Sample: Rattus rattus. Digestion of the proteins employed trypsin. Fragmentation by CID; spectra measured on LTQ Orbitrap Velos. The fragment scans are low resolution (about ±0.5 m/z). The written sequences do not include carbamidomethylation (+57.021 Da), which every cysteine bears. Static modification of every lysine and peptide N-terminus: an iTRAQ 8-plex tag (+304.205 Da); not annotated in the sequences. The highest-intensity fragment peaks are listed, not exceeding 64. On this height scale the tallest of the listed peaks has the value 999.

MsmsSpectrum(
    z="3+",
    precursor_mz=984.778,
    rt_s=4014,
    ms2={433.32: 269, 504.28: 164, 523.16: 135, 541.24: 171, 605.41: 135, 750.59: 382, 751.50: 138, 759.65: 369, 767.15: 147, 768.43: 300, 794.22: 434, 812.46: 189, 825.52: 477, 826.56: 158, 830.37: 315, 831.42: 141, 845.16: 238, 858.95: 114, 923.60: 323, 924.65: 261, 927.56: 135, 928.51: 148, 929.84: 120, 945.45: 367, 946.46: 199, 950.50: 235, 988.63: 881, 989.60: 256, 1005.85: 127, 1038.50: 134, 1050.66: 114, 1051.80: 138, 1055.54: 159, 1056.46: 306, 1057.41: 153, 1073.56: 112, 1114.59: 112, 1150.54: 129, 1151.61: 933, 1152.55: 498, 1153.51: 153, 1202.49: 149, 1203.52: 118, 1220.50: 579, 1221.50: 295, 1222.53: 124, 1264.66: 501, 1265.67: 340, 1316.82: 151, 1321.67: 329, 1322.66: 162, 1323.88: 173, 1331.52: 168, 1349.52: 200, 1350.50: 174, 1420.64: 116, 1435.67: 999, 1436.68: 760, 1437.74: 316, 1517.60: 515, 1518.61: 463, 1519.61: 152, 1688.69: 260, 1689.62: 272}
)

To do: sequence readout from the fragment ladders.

With a charge of 3+, the precursor at m/z 984.778 amounts to 2951.312 Da as a neutral molecule.

Start at 19.018 (water plus a proton) and follow the y series from the C-terminus:
y ion 541.24: +522.22 = an unassigned stretch
y ion 830.37: +289.13 = a gap that could be C(+57.02) + E
y ion 945.45: +115.08 = D
y ion 1073.56: +128.11 = Q
y ion 1220.50: +146.94 = F
y ion 1349.52: +129.02 = E
y ion 1420.64: +71.12 = A
y ion 1517.60: +96.96 = P
y ion 1688.69: +171.09 = a gap that could be G + N
Gap between the last y ion and the whole peptide (MH+): 1263.63 = an unassigned stretch

Beginning at a proton (1.007), read the b ions from the N-terminus:
b1 433.32: +432.31 = Q with the terminal +304.21
b2 504.28: +70.96 = A
b3 605.41: +101.13 = T
b4 768.43: +163.02 = Y
b5 825.52: +57.09 = G
b6 988.63: +163.11 = Y
b7 1151.61: +162.98 = Y
b8 1264.66: +113.05 = L/I
b9 1321.67: +57.01 = G
b10 1435.67: +114.00 = N

What the steps support is QATYGYYLGNPAEFQD[289.13][522.22]; they leave the rest open. I and L are not distinguished.

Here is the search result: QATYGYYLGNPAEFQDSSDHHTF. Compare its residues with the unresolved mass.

Gap 289.13 -> SSD (289.091)
Gap 522.22 -> HHTF (522.234)
Calculated mass 2951.331 Da; observed 2951.312 Da.

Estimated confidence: 0.99
Peak assignments: b1 at 433.32, b2 at 504.28, y4-H2O at 523.16, y4 at 541.24, b3 at 605.41, y13++ at 759.65, b11++ at 767.15, b4 at 768.43, b5 at 825.52, b5 isotope at 826.56, y7 at 830.37, y7 isotope at 831.42, y15++ at 845.16, b22+++ at 929.84, y8 at 945.45, y8 isotope at 946.46, b6 at 988.63, b6 isotope at 989.60, y18-H2O++ or y9-H2O at 1055.54, y9 at 1073.56, b7 at 1151.61, b7 isotope at 1152.55, y10-H2O at 1202.49, y10 at 1220.50, y10 isotope at 1221.50, b8 at 1264.66, b8 isotope at 1265.67, b9 at 1321.67, b9 isotope at 1322.66, y11-H2O at 1331.52, y11 at 1349.52, y11 isotope at 1350.50, y12 at 1420.64, b10 at 1435.67, b10 isotope at 1436.68, y13 at 1517.60, y13 isotope at 1518.61, y15 at 1688.69, y15 isotope at 1689.62